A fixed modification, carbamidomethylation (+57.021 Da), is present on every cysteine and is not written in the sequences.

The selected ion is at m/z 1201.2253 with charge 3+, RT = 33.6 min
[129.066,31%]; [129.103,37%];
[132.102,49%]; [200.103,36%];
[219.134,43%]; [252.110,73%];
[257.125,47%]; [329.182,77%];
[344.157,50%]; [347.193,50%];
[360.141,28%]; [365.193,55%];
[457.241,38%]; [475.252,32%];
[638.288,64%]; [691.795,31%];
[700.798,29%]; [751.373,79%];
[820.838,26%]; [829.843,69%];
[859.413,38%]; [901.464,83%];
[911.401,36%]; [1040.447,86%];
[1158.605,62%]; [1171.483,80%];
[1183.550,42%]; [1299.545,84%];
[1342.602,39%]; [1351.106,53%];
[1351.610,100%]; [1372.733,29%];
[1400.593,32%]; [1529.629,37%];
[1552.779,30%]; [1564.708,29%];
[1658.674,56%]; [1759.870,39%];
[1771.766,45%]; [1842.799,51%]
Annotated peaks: 129.066 internal AG, 132.102 y1, 200.103 internal AQ, 219.134 y2, 252.110 b2, 257.125 internal GAQ, 329.182 y3-H2O, 344.157 internal GAQS, 347.193 y3, 360.141 internal TEE, 365.193 b3, 457.241 y5-H2O, 475.252 y5, 638.288 b6, 691.795 b12-H2O(2+), 700.798 b12(2+), 751.373 b7, 820.838 b14-H2O(2+), 829.843 b14(2+), 901.464 y9, 911.401 b8, 1040.447 b9, 1158.605 y11, 1171.483 b10, 1299.545 b11, 1342.602 b24-NH3(2+), 1351.106 b24(2+), 1351.610 b24(2+) iso1, 1372.733 y13, 1400.593 b12, 1529.629 b13, 1658.674 b14, 1759.870 y17, 1771.766 b15, 1842.799 b16
Possible peptides:
1. NHLSGEICEMQTEELAGNSETLKEPETVGAQSI, probability 99%
Modified residues: only the fixed ones
Precursor error: -0.5 ppm
Cleavages seen: 20 of 32
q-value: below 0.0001
Protein's organism: Homo sapiens
Measured neutral mass: 3600.654 Da

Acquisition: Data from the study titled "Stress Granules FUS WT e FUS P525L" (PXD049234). The sample originates from Homo sapiens. Conditions of this sample: material: stress granule immunoprecipitate; genotype: FUS P525L; treatment: anti-GFP pull-down (GFP-G3BP1); stress: sodium arsenite 0.5 mM. Proteins were digested with trypsin. The instrument was Orbitrap Exploris 480, and the fragmentation method was HCD.